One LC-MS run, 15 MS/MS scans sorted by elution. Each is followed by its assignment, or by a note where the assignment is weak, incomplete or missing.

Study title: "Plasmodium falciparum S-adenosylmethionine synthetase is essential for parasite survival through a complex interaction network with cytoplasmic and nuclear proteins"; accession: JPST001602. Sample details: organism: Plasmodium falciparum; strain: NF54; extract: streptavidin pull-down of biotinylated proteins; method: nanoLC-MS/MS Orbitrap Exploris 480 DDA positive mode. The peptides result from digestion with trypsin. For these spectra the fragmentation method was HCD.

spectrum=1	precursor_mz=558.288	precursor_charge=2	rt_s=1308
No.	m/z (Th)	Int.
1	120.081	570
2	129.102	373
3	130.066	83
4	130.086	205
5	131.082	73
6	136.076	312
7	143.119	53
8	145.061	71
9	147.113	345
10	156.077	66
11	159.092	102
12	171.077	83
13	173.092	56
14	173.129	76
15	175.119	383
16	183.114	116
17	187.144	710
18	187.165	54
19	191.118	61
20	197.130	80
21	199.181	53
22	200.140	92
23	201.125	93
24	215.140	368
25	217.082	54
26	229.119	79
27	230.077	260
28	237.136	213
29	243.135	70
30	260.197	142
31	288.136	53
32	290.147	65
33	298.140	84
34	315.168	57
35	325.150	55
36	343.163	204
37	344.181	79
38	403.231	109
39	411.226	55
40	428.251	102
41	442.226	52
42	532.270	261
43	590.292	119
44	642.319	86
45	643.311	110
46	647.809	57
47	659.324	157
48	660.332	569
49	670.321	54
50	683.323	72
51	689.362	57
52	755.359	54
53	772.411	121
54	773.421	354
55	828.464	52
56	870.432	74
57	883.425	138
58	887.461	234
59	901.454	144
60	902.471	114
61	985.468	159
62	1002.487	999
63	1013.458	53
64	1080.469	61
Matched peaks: 175.119 is y1, 290.147 is y2, 403.231 is y3, 532.270 is y4, 660.332 is y5, 773.421 is y6, 887.461 is y7, 1002.487 is y8, 229.119 is b2, 343.163 is b3, 642.319 is y5-H2O, 643.311 is y5-NH3, 870.432 is y7-NH3, 985.468 is y8-NH3, 325.150 is b3-H2O, 201.125 is a2, 315.168 is a3
Ranking: {"IN[Deamidated]NIQELDR": "very strong, 99%"}

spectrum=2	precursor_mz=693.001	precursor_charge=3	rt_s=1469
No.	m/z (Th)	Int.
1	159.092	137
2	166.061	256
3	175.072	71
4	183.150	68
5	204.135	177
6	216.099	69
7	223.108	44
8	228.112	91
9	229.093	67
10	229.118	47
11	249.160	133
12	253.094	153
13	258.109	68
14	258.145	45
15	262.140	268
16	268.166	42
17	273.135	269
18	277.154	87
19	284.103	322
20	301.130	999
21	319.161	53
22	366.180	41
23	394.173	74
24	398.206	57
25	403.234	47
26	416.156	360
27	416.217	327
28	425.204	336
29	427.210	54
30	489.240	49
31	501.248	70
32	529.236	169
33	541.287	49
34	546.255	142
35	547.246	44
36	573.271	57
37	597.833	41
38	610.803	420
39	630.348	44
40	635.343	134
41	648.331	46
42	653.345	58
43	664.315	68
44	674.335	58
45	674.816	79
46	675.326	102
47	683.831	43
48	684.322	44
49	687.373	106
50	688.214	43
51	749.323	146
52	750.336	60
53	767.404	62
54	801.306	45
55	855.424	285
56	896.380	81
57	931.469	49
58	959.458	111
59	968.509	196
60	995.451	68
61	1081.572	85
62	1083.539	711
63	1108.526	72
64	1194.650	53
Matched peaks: 204.135 is y2, 319.161 is y3, 416.217 is y4, 630.348 is y6, 767.404 is y7, 1081.572 is y10, 541.287 is y10++, 1194.650 is y11, 597.833 is y11++, 175.072 is b2, 398.206 is y4-H2O, 653.345 is y12-NH3++, 258.109 is b3-H2O
Ranking: {"SSTNDSYQLSNIHTIPN[Deamidated]GK": "strong, 90%"}

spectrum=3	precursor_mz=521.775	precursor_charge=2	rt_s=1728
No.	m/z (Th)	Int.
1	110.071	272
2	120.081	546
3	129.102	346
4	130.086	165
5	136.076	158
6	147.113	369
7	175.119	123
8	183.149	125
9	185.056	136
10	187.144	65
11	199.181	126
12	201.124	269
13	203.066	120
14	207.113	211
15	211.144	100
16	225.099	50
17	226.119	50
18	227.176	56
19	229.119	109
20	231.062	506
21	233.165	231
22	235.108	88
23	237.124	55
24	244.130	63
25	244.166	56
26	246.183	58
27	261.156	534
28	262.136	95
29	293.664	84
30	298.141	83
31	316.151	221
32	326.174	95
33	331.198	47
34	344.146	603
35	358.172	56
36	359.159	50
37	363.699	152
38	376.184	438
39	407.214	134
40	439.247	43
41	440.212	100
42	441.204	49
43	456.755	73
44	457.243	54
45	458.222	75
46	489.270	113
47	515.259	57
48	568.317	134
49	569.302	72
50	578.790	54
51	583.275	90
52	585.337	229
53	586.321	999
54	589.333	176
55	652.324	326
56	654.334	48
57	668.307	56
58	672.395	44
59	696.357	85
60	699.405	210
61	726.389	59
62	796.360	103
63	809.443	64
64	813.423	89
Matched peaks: 147.113 is y1, 261.156 is y2, 376.184 is y3, 489.270 is y4, 586.321 is y5, 293.664 is y5++, 699.405 is y6, 231.062 is b2, 344.146 is b3, 129.102 is y1-H2O, 130.086 is y1-NH3, 244.130 is y2-NH3, 358.172 is y3-H2O, 359.159 is y3-NH3, 203.066 is a2, 316.151 is a3, 183.149 is int(LP-CO), 199.181 is int(LL-CO), 201.124 is int(DL-CO), 211.144 is int(LP), 227.176 is int(LL), 229.119 is int(DL), 326.174 is int(PLN[Deamidated]), 440.212 is int(PLN[Deamidated]N)
Ranking: {"DDLLPLN[Deamidated]NK": "moderate, 80%", "DDLLPLNN[Deamidated]K": "very weak, 20%"}

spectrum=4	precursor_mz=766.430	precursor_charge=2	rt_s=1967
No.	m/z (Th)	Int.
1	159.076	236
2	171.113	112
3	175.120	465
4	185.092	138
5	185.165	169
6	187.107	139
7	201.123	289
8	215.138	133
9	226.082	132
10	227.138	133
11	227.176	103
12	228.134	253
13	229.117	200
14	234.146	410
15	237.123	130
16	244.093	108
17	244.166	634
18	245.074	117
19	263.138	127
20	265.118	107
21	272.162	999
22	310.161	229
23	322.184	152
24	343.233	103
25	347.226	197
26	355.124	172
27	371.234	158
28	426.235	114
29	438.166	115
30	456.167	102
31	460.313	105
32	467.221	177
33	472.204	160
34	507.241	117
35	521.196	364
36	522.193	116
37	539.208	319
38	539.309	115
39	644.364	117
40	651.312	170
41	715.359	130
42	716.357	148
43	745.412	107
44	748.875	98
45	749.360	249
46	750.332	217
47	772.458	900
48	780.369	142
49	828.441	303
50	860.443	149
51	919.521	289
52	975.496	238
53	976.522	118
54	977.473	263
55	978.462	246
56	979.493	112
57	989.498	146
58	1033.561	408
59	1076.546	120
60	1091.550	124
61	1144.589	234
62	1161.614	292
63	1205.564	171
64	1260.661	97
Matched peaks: 234.146 is y2, 347.226 is y3, 460.313 is y4, 772.458 is y7, 919.521 is y8, 1033.561 is y9, 1161.614 is y10, 159.076 is b2, 272.162 is b3, 371.234 is b4, 1144.589 is y10-NH3, 244.166 is a3, 343.233 is a4, 426.235 is int(PNTI)
Ranking: {"TGLVQNFPNTIISK": "very strong, 99%"}

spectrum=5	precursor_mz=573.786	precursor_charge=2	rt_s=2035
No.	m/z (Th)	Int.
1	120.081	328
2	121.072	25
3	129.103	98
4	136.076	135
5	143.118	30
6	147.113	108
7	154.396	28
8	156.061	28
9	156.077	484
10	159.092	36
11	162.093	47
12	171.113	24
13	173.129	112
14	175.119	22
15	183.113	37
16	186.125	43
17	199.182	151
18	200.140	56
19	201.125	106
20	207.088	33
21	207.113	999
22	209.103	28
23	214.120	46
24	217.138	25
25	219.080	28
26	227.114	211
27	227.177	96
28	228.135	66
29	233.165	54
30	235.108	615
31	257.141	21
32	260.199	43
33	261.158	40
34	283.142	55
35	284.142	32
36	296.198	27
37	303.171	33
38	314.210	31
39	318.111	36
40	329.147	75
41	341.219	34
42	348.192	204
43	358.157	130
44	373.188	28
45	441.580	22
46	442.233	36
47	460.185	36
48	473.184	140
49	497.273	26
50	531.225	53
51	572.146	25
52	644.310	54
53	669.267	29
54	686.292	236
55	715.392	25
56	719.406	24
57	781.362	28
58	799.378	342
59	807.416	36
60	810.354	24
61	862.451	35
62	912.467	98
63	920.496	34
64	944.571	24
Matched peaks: 156.077 is y1, 227.114 is y2, 358.157 is y3, 473.184 is y4, 686.292 is y6, 799.378 is y7, 912.467 is y8, 235.108 is b2, 348.192 is b3, 209.103 is y2-H2O, 669.267 is y6-NH3, 781.362 is y7-H2O, 207.113 is a2, 186.125 is int(NV-CO), 199.182 is int(IL-CO), 200.140 is int(LN-CO), 214.120 is int(NV), 227.177 is int(IL), 228.135 is int(LN), 233.165 is int(FI-CO), 261.158 is int(FI), 318.111 is int(DMA), 329.147 is int(NVD), 341.219 is int(ILN), 442.233 is int(LNVD), 460.185 is int(NVDM), 120.081 is Imm-F
Ranking: {"SFILNVDMAH": "very strong, 99%"}

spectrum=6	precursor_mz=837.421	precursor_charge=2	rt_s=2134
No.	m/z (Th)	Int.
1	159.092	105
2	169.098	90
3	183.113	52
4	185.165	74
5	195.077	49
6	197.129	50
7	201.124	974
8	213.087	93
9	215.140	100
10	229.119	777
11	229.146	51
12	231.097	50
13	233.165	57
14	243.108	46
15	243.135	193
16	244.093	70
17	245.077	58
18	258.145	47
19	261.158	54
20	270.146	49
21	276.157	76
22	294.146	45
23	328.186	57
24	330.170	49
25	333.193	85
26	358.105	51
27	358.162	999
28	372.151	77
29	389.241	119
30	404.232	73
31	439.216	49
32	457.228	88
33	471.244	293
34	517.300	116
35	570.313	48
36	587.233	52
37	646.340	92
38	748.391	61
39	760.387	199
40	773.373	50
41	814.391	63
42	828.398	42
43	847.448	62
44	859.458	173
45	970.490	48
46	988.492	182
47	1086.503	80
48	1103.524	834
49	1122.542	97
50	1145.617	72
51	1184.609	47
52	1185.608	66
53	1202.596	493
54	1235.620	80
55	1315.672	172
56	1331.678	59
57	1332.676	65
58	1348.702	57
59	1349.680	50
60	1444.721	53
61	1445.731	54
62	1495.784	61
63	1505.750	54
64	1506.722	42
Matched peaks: 276.157 is y2, 389.241 is y3, 517.300 is y4, 646.340 is y5, 760.387 is y6, 859.458 is y7, 988.492 is y8, 1103.524 is y9, 1202.596 is y10, 1315.672 is y11, 1444.721 is y12, 229.119 is b2, 358.162 is b3, 471.244 is b4, 570.313 is b5, 814.391 is b7, 258.145 is y2-H2O, 970.490 is y8-H2O, 1086.503 is y9-NH3, 201.124 is a2, 330.170 is a3, 828.398 is p-NH3++, 215.140 is int(LE-CO), 243.135 is int(LE), 244.093 is int(NE), 245.077 is int(DE), 328.186 is int(LVD), 372.151 is int(NEQ), 457.228 is int(ELVD), 1445.731 is y12 isotope
Ranking: {"DLELVDEVNEQLEK at M+1": "very strong, 99%"}

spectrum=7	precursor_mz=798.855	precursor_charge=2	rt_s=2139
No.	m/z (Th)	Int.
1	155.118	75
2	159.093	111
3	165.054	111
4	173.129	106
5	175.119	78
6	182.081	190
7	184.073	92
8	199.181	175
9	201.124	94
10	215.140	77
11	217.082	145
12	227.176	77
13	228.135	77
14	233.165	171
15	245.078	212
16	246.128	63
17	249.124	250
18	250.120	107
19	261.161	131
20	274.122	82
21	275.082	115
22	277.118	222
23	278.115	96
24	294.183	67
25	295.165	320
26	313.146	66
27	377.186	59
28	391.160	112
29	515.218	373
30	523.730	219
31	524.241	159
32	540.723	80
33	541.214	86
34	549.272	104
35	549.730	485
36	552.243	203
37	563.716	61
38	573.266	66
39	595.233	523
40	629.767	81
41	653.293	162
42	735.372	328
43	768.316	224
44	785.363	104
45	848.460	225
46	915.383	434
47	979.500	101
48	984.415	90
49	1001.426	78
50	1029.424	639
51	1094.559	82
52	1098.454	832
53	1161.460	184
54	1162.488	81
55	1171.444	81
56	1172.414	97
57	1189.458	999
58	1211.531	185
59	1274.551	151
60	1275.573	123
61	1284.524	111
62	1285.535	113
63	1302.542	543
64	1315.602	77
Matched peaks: 182.081 is y1, 295.165 is y2, 245.078 is b2, 552.243 is b5, 653.293 is b6, 768.316 is b7, 915.383 is b8, 1029.424 is b9, 515.218 is b9++, 1189.458 is b10, 595.233 is b10++, 1302.542 is b11, 1171.444 is b10-H2O, 1284.524 is b11-H2O, 217.082 is a2, 1001.426 is a9, 1161.460 is a10, 1274.551 is a11, 199.181 is int(LI-CO), 227.176 is int(LI), 246.128 is int(C[Carbamidomethyl]L-CO), 274.122 is int(C[Carbamidomethyl]L), 275.082 is int(NC[Carbamidomethyl]), 1285.535 is b11-H2O isotope
Ranking: {"DEGLHTDFNC[Carbamidomethyl]LIY": "very strong, 99%"}

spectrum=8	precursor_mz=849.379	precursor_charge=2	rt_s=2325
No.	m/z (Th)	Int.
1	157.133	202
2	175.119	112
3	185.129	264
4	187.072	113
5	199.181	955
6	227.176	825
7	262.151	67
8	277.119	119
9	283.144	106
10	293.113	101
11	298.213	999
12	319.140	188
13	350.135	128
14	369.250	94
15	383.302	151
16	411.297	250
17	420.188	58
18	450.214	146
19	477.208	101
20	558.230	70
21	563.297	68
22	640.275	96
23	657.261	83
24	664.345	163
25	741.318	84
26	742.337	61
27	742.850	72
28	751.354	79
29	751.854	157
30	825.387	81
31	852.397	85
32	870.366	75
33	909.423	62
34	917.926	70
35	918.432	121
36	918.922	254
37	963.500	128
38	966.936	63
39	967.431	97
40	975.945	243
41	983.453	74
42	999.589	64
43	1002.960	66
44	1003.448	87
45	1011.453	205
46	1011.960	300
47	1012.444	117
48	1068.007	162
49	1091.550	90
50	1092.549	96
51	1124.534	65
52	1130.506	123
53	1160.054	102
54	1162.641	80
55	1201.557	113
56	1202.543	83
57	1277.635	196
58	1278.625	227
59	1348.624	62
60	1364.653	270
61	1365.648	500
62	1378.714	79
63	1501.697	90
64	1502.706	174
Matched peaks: 319.140 is y2, 420.188 is y3, 477.208 is y4, 640.275 is y5, 741.318 is y6, 870.366 is y7, 983.453 is y8, 1130.506 is y9, 1201.557 is y10, 1348.624 is y11, 187.072 is b2, 350.135 is b3
Ranking: {"GEYFAFLETYGTHY": "strong, 90%"}

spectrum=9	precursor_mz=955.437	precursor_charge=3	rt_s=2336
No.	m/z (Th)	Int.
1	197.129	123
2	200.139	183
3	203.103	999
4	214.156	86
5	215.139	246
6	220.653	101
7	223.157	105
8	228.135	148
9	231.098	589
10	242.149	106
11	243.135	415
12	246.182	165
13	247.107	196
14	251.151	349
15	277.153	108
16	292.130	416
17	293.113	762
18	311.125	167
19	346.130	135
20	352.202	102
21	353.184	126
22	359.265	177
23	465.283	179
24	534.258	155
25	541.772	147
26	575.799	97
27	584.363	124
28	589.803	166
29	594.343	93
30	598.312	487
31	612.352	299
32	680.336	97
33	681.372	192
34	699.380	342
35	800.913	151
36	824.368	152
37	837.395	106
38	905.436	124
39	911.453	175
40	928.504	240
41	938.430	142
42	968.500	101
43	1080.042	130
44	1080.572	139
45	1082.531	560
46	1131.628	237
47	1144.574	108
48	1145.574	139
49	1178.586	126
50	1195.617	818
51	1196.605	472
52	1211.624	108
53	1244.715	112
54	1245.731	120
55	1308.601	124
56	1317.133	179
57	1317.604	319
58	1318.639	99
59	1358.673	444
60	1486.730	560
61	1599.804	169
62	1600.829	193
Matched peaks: 246.182 is y2, 359.265 is y3, 1131.628 is y10, 1244.715 is y11, 1080.042 is y18++, 1144.574 is y19++, 231.098 is b2, 346.130 is b3, 1308.601 is y22-NH3++, 203.103 is a2
Ranking: {"TEDDDEDDYTEYKLTESIDNILVK at M+1": "strong, 90%"}

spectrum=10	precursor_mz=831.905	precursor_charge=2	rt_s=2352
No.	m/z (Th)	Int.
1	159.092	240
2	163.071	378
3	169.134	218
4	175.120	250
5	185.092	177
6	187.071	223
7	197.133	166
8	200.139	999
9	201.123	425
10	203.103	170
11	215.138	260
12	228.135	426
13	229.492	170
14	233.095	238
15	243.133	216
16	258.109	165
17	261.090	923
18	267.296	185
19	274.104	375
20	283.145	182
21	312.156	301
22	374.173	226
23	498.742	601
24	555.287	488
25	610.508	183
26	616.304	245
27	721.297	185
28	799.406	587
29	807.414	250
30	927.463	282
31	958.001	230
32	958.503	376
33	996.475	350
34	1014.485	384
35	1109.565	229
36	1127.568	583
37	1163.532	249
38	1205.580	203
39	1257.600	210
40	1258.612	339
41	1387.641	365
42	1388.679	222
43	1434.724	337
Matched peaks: 163.071 is y2, 927.463 is b8, 1014.485 is b9, 1127.568 is b10, 1258.612 is b11, 1387.641 is b12, 996.475 is b9-H2O, 498.742 is b9-H2O++, 1109.565 is b10-H2O, 555.287 is b10-H2O++, 374.173 is int(IME)
Ranking: {"KN[Deamidated]NNDLVQSIMELSG": "weak, 40%", "KNN[Deamidated]NDLVQSIMELSG": "very weak, 30%", "KNNN[Deamidated]DLVQSIMELSG": "very weak, 25%"}

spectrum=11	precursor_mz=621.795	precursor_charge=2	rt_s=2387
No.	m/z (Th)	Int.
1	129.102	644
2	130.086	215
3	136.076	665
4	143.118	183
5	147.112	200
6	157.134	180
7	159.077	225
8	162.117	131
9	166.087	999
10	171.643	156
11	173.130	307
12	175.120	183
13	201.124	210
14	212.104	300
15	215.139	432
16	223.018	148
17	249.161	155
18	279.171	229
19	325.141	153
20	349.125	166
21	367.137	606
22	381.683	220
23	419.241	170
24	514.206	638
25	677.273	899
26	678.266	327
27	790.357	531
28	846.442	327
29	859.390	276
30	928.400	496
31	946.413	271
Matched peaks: 166.087 is y1, 279.171 is y2, 367.137 is b3, 514.206 is b4, 677.273 is b5, 790.357 is b6, 349.125 is b3-H2O, 946.413 is b8-H2O, 173.130 is int(IS-CO), 201.124 is int(IS), 136.076 is Imm-Y
Ranking: {"DNHFYISSIF": "very strong, 99%"}

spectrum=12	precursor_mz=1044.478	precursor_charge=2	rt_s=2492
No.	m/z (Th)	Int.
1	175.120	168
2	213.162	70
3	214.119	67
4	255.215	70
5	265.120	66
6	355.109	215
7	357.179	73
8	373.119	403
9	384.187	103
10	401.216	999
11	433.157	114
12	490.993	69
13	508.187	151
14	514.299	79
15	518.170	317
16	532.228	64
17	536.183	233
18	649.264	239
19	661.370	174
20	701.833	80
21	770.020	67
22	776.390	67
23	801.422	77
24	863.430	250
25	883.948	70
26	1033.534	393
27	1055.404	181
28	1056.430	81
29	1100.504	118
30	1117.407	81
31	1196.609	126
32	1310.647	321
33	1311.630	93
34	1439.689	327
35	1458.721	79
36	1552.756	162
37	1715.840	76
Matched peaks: 175.120 is y1, 401.216 is y3, 514.299 is y4, 661.370 is y5, 776.390 is y6, 863.430 is y7, 1033.534 is y9, 1196.609 is y10, 1310.647 is y11, 1439.689 is y12, 1552.756 is y13, 1715.840 is y14, 373.119 is b3, 536.183 is b4, 649.264 is b5, 1055.404 is b8, 384.187 is y3-NH3, 355.109 is b3-H2O, 518.170 is b4-H2O, 508.187 is a4, 265.120 is int(TY), 357.179 is int(LEN)
Ranking: {"C[Carbamidomethyl]Q[Ammonia-loss]TYLENYGISDFIPER": "moderate, 75%"}

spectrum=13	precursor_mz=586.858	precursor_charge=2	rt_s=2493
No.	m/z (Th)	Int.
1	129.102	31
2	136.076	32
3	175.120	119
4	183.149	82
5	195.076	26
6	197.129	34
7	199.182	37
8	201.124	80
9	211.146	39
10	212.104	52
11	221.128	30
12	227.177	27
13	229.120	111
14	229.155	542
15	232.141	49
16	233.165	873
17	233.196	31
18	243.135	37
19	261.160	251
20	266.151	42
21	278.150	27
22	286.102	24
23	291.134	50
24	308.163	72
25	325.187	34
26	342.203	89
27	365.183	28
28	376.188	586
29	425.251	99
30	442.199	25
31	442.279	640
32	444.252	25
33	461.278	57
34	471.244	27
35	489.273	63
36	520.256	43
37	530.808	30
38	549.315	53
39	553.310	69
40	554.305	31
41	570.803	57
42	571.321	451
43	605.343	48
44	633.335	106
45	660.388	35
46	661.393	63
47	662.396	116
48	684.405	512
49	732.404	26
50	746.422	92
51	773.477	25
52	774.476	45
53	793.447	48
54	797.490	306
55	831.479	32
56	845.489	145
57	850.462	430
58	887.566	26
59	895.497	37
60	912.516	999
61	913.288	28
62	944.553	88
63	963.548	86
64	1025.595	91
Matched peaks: 229.155 is y2, 887.566 is y8, 229.120 is b2, 520.256 is b5, 633.335 is b6, 746.422 is b7, 845.489 is b8, 944.553 is b9, 211.146 is y2-H2O, 365.183 is b4-H2O, 308.163 is b6-H2O++, 201.124 is a2, 605.343 is a6
Ranking: {"IDGPHLIVVPL": "very strong, 99%"}

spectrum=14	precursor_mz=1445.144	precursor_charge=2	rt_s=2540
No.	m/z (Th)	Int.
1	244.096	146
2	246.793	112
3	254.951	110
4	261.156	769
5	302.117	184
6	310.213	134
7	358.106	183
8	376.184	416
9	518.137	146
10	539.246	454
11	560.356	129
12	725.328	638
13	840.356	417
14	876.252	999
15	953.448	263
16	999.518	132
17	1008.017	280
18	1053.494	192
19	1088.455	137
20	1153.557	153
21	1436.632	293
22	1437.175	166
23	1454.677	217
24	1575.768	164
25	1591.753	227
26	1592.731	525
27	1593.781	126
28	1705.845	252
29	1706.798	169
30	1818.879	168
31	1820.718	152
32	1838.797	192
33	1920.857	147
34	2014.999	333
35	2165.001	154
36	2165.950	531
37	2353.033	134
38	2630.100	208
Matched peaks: 261.156 is y2, 376.184 is y3, 539.246 is y4, 725.328 is y5, 840.356 is y6, 953.448 is y7, 1153.557 is y9, 1454.677 is y12, 1591.753 is y13, 358.106 is b3, 518.137 is b4, 876.252 is b7, 1436.632 is p-NH3++, 244.096 is int(NE), 302.117 is int(DW), 310.213 is int(PVL), 560.356 is int(PVLLH)
Ranking: {"C[Pyro-carbamidomethyl]VDC[Carbamidomethyl]DNEPVLLHTEATVIDWYDNK": "moderate, 70%"}

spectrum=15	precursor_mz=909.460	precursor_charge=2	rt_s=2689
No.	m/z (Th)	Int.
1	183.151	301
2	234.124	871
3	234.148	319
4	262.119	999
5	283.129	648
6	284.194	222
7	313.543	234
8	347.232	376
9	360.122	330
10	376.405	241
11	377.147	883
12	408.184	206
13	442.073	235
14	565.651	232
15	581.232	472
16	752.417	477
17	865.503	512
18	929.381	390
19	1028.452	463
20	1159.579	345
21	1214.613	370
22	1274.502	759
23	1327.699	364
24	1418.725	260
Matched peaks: 234.148 is y2, 347.232 is y3, 752.417 is y6, 865.503 is y7, 1327.699 is y11, 262.119 is b2, 377.147 is b3, 360.122 is b3-NH3, 234.124 is a2
Ranking: {"NFDLNNSFLYEIISK at M+1": "very strong, 98%"}